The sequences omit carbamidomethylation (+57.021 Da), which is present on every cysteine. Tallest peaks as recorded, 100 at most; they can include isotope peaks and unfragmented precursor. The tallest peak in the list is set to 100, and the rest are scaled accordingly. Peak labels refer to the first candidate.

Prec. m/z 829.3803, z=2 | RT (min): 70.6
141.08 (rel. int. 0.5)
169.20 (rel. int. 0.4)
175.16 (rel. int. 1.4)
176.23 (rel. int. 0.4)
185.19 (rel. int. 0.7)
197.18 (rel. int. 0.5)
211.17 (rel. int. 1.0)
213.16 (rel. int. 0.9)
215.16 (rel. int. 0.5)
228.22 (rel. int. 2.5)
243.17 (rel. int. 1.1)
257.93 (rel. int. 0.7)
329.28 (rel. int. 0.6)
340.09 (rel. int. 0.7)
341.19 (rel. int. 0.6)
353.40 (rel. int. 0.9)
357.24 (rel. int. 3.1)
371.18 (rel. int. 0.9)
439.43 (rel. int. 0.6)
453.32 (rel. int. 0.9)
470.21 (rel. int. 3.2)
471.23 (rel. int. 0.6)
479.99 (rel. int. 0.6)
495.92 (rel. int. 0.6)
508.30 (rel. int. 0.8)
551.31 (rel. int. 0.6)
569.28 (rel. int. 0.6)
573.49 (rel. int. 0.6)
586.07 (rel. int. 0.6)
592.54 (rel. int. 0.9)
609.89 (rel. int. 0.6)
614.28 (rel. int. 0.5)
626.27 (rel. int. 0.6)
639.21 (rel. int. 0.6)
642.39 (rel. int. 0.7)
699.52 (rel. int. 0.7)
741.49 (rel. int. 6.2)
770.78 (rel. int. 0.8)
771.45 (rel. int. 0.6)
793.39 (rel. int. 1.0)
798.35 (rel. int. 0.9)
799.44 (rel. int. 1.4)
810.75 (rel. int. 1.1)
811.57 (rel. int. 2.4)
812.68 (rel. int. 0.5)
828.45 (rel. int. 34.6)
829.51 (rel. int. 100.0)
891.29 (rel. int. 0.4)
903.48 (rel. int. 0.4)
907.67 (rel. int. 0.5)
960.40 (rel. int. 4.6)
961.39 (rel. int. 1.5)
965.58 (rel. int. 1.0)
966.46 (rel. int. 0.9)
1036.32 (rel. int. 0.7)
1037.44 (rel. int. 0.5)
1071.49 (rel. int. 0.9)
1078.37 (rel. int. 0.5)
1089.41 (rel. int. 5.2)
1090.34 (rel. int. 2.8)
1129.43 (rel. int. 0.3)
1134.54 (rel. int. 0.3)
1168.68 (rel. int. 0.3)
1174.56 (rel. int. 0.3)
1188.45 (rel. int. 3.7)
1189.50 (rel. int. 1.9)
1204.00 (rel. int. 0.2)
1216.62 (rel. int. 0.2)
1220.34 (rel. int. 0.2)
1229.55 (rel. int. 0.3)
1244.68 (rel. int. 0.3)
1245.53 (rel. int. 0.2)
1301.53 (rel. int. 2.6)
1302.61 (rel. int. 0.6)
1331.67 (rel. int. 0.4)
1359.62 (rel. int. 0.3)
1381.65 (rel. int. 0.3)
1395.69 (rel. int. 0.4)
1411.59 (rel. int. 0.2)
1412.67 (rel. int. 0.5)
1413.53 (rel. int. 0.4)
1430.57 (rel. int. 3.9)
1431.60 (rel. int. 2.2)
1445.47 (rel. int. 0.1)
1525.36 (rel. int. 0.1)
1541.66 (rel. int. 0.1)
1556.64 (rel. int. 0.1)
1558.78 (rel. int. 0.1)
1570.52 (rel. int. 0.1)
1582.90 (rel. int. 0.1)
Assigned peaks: y1 (175.16), b2-NH3 (211.17), b2 (228.22), a3 (329.28), b3-NH3 (340.09), b3 (357.24), b4-NH3 (453.32), b4 (470.21), b4 M+1 (471.23), b5-H2O (551.31), b5 (569.28), y4 (614.28), y10-H2O^2 (642.39), y12-H2O^2 (770.78), y6 (903.48), y7 (960.40), y7 M+1 (961.39), y8-H2O (1071.49), y8 (1089.41), y8 M+1 (1090.34), y9 (1188.45), y10 (1301.53), y10 M+1 (1302.61), y11-H2O (1412.67), y11 (1430.57), y11 M+1 (1431.60), y12-NH3 (1541.66)
Possible peptides:
* VQELVEGCEYEFR - very high
Molecular formula: C72H108N18O25S; Calculated monoisotopic mass: 1656.7454 Da; Explained intensity: 21%; Bond coverage: 8 of 12; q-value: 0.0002; From protein: Titin isoform X1 (ttn.1, A0AC58GHJ4); Organism: Danio rerio; Residues the ladder does not order: V1-Q2, C8-E9, Y10-F12

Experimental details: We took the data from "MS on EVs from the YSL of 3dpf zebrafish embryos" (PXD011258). This sample is of Danio rerio origin. Experimental condition: material: extracellular vesicles. The digest was prepared with trypsin. MS instrument: LTQ Orbitrap | fragmentation: HCD. Fragments were measured at unit resolution, so match them within 0.5 m/z.